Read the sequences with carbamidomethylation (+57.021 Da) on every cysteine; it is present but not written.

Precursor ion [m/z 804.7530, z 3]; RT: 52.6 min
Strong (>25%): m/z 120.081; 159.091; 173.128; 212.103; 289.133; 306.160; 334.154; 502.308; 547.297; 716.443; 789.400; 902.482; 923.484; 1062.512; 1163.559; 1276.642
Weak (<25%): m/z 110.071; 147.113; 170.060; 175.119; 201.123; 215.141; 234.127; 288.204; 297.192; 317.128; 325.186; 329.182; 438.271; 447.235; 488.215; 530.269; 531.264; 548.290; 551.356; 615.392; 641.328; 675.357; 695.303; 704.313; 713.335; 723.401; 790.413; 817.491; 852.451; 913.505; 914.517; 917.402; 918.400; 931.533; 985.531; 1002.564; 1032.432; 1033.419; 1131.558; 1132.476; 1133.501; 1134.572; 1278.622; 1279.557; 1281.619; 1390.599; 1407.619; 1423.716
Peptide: PGGLLLGDEAPNFEANTTIGR(cit)IR [probable, 90%]
Modifications: citrullination on R21
Calculated mass: 2411.2445 Da
Backbone bonds with an ion: 16 of 22
Species: Bos taurus
Neutral mass: 2411.237 Da
Annotated peaks: {"imm(F)": 120.081, "y1": 175.119, "b3": 212.103, "y2": 288.204, "a4": 297.192, "b4": 325.186, "b5": 438.271, "internal PNFE": 488.215, "y4": 502.308, "b6": 551.356, "y5": 615.392, "y6": 716.443, "b8": 723.401, "y7": 817.491, "b9": 852.451, "y8-NH3": 914.517, "b10": 923.484, "y8": 931.533, "y9-NH3": 985.531, "y9": 1002.564, "b12": 1134.572}

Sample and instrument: The sample derives from Bos taurus. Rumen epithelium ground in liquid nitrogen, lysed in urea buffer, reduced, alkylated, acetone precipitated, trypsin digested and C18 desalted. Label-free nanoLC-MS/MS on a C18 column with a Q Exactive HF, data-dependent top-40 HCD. Experimental condition: strain: Holstein; material: rumen epithelium. The proteins underwent trypsin digestion. The measurements used Q Exactive HF as the mass spectrometer and HCD for fragmentation.